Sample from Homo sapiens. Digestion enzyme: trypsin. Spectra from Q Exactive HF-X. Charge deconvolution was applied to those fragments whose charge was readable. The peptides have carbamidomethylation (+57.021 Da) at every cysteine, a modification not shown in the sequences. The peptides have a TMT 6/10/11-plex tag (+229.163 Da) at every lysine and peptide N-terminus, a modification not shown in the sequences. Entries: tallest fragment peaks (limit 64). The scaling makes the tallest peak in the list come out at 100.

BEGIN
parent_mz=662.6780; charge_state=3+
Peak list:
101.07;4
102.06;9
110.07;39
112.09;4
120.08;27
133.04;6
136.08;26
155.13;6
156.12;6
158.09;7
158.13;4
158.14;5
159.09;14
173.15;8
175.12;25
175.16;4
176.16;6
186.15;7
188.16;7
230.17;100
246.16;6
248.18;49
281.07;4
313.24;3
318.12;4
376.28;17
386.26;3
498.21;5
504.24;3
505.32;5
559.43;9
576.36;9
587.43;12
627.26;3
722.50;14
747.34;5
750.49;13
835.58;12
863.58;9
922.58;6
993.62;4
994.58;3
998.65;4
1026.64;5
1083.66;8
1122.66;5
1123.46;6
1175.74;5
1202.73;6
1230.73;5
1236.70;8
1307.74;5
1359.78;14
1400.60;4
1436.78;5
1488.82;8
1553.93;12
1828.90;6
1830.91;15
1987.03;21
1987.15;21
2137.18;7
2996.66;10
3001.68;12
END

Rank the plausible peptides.
KYLYGFEEYCR - 99%

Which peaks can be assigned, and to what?
175.12  y1
498.21  y3
627.26  y4
1123.46  y8
587.43  b1
750.49  b2
863.58  b3
1026.64  b4
1083.66  b5
1230.73  b6
1359.78  b7
1488.82  b8
158.09  y1-NH3
318.12  y2-NH3
559.43  a1
722.50  a2
835.58  a3
998.65  a4
1202.73  a6
102.06  E immonium
112.09  R-NH3 immonium
120.08  F immonium
133.04  C(cam) immonium
136.08  Y immonium
230.17  whole tag

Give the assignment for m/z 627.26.
m/z 627.26 is due to y4, that is, the last 4 residues (EYCR), charge 1+.

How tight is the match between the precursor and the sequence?
Calculation gives m/z 662.6780, hence an error of 0.0 ppm.

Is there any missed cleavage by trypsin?
The enzyme failed to cut after K1, giving a count of 1.